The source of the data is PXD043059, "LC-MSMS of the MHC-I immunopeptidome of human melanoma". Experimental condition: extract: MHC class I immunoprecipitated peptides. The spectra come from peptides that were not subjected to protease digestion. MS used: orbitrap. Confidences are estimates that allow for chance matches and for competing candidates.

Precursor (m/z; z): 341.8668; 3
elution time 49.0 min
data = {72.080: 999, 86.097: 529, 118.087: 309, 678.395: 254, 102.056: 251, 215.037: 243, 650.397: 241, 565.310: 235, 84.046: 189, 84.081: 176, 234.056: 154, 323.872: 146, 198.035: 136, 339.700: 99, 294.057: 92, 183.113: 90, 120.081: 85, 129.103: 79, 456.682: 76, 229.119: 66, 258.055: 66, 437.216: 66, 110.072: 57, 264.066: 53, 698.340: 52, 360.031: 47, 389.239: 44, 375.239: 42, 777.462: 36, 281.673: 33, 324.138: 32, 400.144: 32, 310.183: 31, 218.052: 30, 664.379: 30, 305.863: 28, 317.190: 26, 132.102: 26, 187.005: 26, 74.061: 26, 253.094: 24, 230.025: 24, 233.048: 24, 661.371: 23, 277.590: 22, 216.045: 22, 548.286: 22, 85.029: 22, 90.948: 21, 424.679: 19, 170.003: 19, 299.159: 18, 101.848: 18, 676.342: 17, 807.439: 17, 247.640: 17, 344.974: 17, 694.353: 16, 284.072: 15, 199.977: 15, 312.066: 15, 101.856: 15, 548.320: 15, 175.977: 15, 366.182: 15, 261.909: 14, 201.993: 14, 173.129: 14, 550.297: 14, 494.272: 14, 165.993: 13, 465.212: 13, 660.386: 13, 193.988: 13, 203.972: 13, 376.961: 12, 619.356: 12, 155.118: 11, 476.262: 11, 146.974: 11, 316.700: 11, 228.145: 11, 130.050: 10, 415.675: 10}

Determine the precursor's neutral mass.
Applying (m/z − 1.00728) × 3 yields 1022.579 Da.

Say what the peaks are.
y1 = 118.087; b4 = 494.272; b4++ = 247.640; b5 = 565.310; b6 = 678.395; b6++ = 339.700; b7 = 777.462; b7++ = 389.239; y2-H2O = 229.119; b4-H2O = 476.262; b5-NH3 = 548.286; b6-H2O = 660.386; b6-NH3 = 661.371; a6 = 650.397; internal-HD = 253.094; internal-LHDA = 437.216; V immonium = 72.080; E-H2O immonium = 84.046; K-NH3 immonium = 84.081; L/I immonium = 86.097; E immonium = 102.056; H immonium = 110.072

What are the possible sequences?
KLHDAIVEV
Estimated confidence: strong

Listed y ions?
y1.

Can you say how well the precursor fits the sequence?
Using the theoretical m/z of 341.8660, one obtains an error of +2.5 ppm.

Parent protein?
Dynamin-1-like protein (DNM1L, O00429), residues 459 to 467.

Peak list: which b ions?
b4, b5, b6 and b7.